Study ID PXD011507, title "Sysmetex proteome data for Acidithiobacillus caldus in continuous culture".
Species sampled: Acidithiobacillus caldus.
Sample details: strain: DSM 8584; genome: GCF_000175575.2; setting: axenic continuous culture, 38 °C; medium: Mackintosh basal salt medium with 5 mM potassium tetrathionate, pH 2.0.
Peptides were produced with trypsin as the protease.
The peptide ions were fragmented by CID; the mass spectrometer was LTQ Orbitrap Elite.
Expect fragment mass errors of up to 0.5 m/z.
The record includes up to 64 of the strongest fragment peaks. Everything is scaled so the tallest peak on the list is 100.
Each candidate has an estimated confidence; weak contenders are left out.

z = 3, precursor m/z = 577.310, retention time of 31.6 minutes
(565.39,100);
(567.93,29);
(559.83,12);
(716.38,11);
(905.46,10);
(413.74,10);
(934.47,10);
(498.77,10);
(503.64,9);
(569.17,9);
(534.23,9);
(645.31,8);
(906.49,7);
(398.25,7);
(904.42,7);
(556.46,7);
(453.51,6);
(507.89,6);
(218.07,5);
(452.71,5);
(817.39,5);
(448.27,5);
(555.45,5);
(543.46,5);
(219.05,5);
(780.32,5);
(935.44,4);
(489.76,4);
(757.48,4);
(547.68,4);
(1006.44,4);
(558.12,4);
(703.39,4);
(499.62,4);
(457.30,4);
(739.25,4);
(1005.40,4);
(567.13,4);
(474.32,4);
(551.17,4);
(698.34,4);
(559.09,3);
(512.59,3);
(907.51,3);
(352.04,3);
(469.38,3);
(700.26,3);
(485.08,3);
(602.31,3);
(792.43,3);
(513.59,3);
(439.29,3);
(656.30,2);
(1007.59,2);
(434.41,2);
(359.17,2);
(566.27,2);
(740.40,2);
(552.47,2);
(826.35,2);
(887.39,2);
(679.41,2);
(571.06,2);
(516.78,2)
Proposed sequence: VAAKADAAQSTANEALAK - 0.99
Share of listed intensity explained: 19%
Peak annotations: 218.07 = y2 +AK, 716.38 = y7, 817.39 = y8 +T, 904.42 = y9 +S, 452.71 = y9^2, 516.78 = y10^2 +Q, 780.32 = y16^2, 826.35 = b9, 413.74 = b9^2, 457.30 = b10^2 +S, 700.26 = b15^2, 792.43 = b17^2 +LA, 498.77 = b11-H2O^2, 534.23 = b12-H2O^2